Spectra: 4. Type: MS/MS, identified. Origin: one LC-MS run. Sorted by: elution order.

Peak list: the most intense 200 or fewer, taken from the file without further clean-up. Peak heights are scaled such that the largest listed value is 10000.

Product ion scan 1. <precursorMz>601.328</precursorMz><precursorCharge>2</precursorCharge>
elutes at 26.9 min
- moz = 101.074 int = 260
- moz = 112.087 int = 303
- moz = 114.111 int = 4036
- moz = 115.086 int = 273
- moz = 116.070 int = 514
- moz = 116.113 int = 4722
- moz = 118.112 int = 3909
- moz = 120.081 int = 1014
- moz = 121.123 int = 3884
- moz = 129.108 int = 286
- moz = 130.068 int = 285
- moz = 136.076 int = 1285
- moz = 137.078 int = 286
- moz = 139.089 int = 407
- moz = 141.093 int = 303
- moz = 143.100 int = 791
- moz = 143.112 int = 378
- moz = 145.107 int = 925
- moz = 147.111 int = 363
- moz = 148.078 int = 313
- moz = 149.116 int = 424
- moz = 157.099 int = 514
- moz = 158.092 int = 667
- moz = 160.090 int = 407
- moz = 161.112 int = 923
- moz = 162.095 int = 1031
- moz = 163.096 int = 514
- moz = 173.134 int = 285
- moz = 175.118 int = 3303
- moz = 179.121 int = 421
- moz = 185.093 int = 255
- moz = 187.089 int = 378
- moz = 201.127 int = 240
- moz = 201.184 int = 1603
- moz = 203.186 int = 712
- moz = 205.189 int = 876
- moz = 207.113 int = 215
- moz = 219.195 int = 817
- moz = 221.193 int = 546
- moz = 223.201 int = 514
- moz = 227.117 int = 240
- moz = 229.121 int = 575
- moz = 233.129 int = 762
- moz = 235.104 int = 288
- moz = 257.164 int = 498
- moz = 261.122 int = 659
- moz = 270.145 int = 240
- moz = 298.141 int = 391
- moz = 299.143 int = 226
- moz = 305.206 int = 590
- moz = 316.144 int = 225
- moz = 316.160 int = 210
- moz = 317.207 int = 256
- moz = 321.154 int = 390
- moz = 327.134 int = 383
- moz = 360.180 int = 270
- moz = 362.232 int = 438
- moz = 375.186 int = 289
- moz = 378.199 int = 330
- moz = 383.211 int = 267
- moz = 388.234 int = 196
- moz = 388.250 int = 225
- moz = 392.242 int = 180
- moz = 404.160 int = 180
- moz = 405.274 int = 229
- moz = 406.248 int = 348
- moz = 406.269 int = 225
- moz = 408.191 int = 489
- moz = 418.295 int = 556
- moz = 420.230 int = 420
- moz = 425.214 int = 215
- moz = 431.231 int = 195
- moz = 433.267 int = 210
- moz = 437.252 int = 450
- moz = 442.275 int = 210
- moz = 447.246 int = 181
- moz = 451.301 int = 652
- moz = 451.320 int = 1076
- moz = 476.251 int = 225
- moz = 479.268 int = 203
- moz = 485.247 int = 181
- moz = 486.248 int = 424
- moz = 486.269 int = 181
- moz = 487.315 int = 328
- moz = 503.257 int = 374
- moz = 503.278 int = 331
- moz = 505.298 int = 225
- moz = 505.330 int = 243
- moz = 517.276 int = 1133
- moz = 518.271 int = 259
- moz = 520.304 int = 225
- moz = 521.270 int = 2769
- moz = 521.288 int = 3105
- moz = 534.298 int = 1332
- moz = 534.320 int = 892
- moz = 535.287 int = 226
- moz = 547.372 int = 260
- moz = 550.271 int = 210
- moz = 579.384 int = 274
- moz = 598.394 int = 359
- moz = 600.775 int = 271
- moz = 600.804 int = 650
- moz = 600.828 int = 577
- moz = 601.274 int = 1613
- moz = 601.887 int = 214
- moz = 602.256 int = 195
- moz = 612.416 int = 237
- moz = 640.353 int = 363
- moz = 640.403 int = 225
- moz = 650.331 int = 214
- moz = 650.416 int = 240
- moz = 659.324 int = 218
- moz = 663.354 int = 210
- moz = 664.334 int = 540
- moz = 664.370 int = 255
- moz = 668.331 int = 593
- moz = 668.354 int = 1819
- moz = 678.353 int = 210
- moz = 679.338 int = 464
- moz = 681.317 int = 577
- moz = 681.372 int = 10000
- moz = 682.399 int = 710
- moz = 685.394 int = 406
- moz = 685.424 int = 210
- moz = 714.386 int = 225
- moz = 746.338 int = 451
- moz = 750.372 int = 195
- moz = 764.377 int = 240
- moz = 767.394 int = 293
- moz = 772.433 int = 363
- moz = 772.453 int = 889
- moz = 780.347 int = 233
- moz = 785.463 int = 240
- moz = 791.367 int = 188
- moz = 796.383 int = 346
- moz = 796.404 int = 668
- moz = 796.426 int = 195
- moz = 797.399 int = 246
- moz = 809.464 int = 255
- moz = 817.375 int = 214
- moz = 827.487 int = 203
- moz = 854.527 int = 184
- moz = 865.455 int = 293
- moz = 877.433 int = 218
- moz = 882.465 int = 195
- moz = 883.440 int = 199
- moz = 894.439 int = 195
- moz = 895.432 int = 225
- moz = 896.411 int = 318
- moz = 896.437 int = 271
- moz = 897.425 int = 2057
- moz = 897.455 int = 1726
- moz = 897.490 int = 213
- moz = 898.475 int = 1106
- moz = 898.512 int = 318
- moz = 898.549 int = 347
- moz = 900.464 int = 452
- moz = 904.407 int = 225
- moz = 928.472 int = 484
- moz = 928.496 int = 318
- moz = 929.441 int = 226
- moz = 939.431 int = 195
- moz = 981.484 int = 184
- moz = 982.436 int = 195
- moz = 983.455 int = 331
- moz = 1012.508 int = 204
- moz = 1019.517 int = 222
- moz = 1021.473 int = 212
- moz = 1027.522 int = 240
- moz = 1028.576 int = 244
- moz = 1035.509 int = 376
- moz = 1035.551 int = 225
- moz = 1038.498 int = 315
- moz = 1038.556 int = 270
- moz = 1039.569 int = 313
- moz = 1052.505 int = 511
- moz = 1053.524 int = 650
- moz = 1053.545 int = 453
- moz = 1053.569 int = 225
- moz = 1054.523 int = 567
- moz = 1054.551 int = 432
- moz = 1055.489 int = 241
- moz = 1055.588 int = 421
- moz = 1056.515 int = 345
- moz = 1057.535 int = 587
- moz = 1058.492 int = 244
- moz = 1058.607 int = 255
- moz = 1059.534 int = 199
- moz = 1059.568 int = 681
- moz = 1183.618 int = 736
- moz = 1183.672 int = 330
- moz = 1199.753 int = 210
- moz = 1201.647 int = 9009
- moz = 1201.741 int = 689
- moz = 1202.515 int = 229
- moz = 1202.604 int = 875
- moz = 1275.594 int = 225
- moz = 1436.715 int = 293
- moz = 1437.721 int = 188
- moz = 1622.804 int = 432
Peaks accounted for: 175.12 [y1], 437.25 [y3], 534.30 [y4], 681.37 [y5], 796.40 [y6], 521.29 [b2], 668.35 [b3], 928.47 [b5], 1027.52 [b6], 158.09 [y1-NH3], 257.16 [y2-NH3], 420.23 [y3-NH3], 517.28 [y4-NH3], 664.33 [y5-NH3], 503.28 [b2-H2O], 640.35 [a3], 1201.65 [prec], 408.19 [internal FPY], 112.09 [Imm-R-NH3], 136.08 [Imm-Y], 114.11 [reporter ion], 116.11 [reporter ion], 118.11 [reporter ion], 137.08 [Imm-Y isotope]
Matches:
* (+304.21)-TDFPYVR: 0.99

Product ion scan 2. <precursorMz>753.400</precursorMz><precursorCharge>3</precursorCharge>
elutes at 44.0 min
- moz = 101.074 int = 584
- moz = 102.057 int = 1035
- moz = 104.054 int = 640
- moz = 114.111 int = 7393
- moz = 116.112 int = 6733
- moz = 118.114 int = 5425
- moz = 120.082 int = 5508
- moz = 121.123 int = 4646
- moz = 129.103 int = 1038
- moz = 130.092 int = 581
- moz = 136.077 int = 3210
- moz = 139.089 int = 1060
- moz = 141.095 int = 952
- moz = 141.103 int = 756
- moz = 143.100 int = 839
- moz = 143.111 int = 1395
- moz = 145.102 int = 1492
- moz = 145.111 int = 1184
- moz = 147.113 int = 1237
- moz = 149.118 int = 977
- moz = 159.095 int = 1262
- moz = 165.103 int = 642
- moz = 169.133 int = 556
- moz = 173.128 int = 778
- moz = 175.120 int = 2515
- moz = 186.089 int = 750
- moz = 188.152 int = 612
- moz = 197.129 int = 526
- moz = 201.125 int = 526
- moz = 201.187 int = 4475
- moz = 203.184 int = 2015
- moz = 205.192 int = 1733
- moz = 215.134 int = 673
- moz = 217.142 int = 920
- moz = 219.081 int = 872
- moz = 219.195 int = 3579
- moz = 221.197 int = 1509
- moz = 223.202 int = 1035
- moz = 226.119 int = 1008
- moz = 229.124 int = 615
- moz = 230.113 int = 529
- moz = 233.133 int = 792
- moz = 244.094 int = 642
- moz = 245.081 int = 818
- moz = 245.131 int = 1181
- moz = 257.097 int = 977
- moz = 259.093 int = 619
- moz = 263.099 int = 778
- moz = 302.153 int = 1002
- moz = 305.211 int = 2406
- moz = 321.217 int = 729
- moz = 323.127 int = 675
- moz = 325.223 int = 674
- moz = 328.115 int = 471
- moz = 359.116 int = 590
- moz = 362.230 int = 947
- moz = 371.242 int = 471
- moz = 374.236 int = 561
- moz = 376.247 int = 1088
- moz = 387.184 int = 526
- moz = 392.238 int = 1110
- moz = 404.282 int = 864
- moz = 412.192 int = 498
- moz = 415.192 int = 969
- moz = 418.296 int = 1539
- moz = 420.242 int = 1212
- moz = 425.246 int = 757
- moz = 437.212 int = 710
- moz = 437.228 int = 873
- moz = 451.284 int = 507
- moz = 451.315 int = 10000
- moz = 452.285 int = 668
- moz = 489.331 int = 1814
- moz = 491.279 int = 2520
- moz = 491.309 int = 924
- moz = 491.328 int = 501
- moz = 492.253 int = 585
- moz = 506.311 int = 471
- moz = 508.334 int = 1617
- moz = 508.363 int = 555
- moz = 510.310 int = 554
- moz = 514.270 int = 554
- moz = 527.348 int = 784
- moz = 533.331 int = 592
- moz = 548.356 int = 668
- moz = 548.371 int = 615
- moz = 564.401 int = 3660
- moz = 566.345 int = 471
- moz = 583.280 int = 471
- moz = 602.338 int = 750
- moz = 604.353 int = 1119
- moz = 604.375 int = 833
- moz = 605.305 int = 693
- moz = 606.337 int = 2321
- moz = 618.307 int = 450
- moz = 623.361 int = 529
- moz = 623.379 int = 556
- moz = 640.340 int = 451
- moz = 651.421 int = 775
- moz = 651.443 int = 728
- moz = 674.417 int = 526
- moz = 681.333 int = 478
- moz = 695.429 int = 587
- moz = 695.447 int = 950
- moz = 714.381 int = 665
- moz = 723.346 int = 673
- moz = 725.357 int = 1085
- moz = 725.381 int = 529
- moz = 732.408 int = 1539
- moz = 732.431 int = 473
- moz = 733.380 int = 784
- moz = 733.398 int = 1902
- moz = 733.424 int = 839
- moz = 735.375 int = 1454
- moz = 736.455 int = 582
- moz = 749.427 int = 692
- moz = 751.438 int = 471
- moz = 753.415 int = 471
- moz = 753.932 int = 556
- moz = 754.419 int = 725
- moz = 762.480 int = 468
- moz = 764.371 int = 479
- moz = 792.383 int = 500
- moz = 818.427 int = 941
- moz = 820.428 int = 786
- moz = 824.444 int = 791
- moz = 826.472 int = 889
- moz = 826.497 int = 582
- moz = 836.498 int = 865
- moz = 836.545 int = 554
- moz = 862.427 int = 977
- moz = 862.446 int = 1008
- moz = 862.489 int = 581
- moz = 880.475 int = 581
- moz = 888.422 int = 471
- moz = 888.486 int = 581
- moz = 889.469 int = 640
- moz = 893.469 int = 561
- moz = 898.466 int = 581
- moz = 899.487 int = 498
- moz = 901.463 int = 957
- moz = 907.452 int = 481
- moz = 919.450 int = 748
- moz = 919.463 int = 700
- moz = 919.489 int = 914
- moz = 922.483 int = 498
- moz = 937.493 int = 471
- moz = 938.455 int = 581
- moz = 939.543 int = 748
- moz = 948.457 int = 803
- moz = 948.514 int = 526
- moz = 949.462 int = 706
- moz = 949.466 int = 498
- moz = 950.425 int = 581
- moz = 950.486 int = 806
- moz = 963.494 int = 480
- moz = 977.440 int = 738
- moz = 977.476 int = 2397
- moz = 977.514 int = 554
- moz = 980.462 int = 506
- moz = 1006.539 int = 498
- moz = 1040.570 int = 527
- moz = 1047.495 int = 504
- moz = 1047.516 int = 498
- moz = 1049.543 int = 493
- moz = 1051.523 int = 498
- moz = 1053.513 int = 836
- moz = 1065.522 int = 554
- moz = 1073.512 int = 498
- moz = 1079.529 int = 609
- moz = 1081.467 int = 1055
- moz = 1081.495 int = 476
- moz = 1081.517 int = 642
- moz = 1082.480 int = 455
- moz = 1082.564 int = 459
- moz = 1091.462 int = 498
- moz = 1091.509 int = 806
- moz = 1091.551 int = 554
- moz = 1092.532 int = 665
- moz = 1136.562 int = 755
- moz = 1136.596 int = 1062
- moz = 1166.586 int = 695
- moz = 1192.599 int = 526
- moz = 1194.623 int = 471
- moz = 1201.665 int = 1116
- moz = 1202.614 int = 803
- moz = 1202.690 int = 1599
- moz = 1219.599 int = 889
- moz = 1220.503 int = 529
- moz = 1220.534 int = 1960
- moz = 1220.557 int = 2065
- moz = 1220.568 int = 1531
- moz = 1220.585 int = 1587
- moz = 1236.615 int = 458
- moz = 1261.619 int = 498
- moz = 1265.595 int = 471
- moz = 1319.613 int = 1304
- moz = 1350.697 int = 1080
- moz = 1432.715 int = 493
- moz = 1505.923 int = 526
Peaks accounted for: 451.32 [y1], 564.40 [y2], 695.45 [y3], 826.47 [y4], 939.54 [y5], 362.23 [b1], 491.28 [b2], 604.35 [b3], 733.40 [b4], 862.45 [b5], 977.48 [b6], 1091.51 [b7], 1220.56 [b8], 1319.61 [b9], 1432.72 [b10], 1073.51 [b7-H2O], 949.47 [a6], 359.12 [internal EDN], 104.05 [Imm-M], 305.21 [whole tag], 114.11 [reporter ion], 116.11 [reporter ion], 118.11 [reporter ion], 121.12 [reporter ion]
Matches:
* (+304.21)-GELEEDNEVLMMIK(+304.21): 0.99

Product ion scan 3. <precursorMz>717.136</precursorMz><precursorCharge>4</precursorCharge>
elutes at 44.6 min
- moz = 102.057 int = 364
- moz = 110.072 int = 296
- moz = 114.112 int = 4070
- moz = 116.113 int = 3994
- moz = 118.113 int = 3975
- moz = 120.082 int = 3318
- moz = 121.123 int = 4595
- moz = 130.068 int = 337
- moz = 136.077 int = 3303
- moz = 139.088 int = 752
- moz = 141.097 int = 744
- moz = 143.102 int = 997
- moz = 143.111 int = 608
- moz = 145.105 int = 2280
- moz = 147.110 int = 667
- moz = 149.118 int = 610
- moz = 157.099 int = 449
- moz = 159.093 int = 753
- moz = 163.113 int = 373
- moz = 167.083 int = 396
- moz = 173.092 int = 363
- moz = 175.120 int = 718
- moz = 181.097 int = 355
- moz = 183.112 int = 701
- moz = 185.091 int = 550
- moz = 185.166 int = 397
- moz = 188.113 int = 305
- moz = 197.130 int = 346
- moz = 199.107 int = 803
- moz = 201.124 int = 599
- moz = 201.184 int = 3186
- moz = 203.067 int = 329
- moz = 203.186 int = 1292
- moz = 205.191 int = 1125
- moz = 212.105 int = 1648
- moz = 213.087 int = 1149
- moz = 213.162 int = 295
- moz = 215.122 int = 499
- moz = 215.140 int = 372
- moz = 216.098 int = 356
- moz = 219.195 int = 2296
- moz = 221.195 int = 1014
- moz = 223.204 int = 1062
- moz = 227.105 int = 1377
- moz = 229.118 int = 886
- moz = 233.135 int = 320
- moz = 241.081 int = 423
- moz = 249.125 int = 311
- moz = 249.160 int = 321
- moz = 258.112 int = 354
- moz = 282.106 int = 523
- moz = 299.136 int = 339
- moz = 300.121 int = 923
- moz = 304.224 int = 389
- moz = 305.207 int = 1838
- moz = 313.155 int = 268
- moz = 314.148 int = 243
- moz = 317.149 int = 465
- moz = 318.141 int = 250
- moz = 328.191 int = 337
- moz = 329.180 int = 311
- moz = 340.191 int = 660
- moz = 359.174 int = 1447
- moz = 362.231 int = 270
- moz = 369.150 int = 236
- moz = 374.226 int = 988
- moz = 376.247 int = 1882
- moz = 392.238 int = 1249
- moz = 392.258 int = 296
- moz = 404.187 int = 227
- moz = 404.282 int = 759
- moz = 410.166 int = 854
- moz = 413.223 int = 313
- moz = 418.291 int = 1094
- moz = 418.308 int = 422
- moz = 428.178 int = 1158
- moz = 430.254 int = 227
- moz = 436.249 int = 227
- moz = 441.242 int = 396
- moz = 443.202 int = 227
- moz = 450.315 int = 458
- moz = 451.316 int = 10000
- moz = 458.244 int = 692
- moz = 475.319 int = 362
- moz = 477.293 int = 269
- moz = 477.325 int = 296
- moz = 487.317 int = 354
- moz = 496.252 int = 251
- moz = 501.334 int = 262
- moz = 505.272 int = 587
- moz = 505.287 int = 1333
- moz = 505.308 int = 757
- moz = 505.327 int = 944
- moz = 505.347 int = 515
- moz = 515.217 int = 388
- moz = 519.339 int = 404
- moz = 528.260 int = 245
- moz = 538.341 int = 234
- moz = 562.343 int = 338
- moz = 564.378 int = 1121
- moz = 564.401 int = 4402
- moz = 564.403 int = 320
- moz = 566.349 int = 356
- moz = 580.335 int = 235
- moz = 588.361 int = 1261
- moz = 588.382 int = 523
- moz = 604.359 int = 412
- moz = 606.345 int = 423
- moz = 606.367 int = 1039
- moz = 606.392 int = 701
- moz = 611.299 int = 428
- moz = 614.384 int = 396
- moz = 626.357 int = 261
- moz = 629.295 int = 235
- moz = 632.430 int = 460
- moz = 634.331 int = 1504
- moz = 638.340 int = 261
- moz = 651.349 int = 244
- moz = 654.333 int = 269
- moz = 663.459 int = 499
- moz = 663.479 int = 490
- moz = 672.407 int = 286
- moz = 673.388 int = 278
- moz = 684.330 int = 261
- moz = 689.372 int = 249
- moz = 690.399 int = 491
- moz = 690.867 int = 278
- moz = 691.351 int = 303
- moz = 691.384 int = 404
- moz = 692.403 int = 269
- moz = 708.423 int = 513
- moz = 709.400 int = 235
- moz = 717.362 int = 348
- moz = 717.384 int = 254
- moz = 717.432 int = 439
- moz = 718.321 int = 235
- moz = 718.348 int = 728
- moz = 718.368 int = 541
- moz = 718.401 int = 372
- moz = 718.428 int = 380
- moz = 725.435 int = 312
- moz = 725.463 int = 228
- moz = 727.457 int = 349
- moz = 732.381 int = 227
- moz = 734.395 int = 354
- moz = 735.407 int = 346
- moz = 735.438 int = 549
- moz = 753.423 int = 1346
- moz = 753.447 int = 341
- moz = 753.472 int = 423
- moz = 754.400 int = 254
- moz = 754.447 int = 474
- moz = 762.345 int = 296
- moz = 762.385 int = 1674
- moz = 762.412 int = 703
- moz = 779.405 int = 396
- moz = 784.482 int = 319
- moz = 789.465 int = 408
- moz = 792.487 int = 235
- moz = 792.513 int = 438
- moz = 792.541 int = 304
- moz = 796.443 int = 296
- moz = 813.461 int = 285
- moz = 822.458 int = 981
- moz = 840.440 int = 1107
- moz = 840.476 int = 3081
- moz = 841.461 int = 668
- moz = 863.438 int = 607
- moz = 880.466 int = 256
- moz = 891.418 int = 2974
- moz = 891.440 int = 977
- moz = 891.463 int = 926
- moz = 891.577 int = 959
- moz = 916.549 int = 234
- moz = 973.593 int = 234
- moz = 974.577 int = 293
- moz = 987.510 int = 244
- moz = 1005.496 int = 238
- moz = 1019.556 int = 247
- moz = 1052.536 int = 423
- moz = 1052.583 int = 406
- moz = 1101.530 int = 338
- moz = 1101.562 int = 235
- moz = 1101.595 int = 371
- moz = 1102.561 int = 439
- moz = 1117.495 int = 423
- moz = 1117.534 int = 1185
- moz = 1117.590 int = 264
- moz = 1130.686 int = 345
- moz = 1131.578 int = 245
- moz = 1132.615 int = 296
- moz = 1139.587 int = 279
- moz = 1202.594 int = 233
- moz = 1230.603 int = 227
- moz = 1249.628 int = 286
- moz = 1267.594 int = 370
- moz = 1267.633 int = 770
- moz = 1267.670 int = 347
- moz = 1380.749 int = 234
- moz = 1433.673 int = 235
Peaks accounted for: 451.32 [y1], 564.40 [y2], 727.46 [y3], 784.48 [y4], 1101.56 [y7], 392.24 [b1], 505.33 [b2], 606.37 [b3], 753.45 [b4], 840.48 [b5], 1052.54 [b7], 1139.59 [b8], 1267.63 [b9], 734.40 [y11-H2O(2+)], 487.32 [b2-H2O], 588.36 [b3-H2O], 735.44 [b4-H2O], 822.46 [b5-H2O], 1249.63 [b9-H2O], 477.33 [a2], 329.18 [internal SQL], 428.18 [internal PDSQ], 136.08 [Imm-Y], 114.11 [reporter ion], 116.11 [reporter ion], 118.11 [reporter ion], 121.12 [reporter ion]
Matches:
* (+304.21)-SLTFSPDSQLLVTASDDGYIK(+304.21): 0.90

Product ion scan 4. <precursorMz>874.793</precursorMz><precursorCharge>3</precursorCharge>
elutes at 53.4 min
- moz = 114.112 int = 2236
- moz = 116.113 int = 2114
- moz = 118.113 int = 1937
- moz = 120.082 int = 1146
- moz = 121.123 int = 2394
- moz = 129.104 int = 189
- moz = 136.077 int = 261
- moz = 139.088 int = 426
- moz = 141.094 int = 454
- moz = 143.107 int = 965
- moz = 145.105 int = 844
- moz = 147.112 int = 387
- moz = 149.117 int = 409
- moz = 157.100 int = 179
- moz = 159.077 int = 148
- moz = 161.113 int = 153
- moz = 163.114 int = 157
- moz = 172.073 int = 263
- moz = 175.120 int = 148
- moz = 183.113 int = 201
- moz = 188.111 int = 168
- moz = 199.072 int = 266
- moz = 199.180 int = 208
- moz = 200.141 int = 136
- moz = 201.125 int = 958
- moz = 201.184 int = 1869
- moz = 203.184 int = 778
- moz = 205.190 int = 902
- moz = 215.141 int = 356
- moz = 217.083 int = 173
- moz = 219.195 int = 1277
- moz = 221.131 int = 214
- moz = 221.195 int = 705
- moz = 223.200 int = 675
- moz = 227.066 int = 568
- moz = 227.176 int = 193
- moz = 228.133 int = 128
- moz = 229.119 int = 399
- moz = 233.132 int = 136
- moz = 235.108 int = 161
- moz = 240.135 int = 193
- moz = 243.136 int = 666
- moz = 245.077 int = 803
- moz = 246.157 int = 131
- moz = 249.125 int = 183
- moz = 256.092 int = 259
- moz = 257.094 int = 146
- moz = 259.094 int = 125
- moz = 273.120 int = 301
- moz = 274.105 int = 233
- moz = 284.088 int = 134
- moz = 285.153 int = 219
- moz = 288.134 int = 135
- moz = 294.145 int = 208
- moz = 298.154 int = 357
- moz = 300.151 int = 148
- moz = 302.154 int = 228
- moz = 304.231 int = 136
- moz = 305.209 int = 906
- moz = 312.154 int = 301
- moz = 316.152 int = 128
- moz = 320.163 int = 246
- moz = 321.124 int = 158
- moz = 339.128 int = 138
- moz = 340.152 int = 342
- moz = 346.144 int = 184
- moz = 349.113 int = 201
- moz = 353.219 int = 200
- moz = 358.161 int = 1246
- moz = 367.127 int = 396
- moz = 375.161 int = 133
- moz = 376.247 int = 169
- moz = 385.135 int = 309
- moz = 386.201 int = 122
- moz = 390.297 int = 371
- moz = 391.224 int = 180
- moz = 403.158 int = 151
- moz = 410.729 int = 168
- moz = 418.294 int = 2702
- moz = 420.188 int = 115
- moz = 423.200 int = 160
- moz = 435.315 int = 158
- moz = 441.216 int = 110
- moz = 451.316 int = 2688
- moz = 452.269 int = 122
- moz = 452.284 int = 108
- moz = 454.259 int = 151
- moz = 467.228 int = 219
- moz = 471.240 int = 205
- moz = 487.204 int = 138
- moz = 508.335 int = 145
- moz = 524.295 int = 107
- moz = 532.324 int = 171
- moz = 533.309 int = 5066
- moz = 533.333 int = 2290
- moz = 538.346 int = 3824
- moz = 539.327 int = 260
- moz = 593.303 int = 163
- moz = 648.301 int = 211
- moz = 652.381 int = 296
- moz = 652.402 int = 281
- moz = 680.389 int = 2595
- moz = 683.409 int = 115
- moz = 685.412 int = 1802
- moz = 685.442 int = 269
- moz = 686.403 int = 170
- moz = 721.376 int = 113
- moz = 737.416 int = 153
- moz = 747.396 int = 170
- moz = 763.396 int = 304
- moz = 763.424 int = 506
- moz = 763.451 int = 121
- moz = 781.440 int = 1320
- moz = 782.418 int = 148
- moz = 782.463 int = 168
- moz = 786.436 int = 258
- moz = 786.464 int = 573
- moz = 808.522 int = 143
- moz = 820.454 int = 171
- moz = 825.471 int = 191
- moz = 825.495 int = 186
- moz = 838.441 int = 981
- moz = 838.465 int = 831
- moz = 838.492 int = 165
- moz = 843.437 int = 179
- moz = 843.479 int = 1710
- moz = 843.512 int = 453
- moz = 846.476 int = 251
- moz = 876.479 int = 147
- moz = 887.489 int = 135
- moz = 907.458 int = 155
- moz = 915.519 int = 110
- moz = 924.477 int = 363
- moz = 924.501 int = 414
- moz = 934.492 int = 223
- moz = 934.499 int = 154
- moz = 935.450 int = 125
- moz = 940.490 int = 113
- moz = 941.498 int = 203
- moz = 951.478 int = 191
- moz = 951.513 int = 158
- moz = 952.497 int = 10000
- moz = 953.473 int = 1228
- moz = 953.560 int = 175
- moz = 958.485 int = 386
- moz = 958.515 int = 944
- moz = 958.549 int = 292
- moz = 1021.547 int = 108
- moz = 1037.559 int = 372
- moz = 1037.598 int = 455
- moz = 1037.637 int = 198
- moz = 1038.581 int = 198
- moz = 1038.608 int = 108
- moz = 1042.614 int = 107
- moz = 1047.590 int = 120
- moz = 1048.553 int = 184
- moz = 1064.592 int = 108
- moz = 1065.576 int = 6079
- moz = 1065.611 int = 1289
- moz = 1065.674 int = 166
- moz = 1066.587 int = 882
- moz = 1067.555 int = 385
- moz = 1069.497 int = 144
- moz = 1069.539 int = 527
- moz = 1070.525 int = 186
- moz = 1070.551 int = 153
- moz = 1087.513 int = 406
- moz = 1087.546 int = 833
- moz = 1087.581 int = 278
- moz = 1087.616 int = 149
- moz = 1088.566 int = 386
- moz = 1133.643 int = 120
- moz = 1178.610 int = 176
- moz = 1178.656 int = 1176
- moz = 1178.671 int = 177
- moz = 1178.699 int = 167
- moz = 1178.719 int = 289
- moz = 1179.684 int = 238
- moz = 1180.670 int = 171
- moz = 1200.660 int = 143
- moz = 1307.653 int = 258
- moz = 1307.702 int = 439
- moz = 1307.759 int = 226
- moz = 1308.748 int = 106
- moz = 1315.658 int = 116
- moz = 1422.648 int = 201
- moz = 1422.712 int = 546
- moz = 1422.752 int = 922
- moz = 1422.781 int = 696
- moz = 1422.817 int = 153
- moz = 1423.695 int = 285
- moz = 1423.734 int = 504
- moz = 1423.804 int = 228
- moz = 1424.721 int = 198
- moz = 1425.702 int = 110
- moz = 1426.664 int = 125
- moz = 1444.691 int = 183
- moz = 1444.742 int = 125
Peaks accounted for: 451.32 [y1], 538.35 [y2], 685.41 [y3], 786.46 [y4], 843.48 [y5], 958.52 [y6], 1087.55 [y7], 1315.66 [y9], 1444.69 [y10], 418.29 [b1], 533.33 [b2], 680.39 [b3], 781.44 [b4], 838.47 [b5], 952.50 [b6], 1065.58 [b7], 1178.66 [b8], 1307.70 [b9], 1422.75 [b10], 825.47 [y5-H2O], 940.49 [y6-H2O], 941.50 [y6-NH3], 471.24 [y6-NH3(2+)], 1069.54 [y7-H2O], 1070.53 [y7-NH3], 1426.66 [y10-H2O], 763.42 [b4-H2O], 820.45 [b5-H2O], 934.49 [b6-H2O], 1047.59 [b7-H2O], 1048.55 [b7-NH3], 390.30 [a1], 652.40 [a3], 924.50 [a6], 159.08 [internal TG], 217.08 [internal ED-CO], 227.07 [internal ED-H2O], 228.13 [internal NL], 229.12 [internal DI], 235.11 [internal FS], 245.08 [internal ED], 273.12 [internal TGN], 285.15 [internal GNL], 358.16 [internal IED], 386.20 [internal TGNL], 420.19 [internal FTGN], 487.20 [internal EDIE], 305.21 [whole tag], 114.11 [reporter ion], 116.11 [reporter ion], 118.11 [reporter ion], 121.12 [reporter ion], 1066.59 [b7 isotope], 1070.55 [y7-H2O isotope]
Matches:
* (+304.21)-LDFTGNLIEDIEDGTFSK(+304.21): 0.99

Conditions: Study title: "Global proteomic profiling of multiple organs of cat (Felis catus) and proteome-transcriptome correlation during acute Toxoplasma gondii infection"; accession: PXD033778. Source organism: Felis catus. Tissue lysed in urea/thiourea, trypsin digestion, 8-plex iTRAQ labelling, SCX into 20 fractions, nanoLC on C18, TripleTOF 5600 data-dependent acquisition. Recorded for this sample: time: 7 days post-infection. Digestion enzyme: trypsin. MS used: TripleTOF 5600.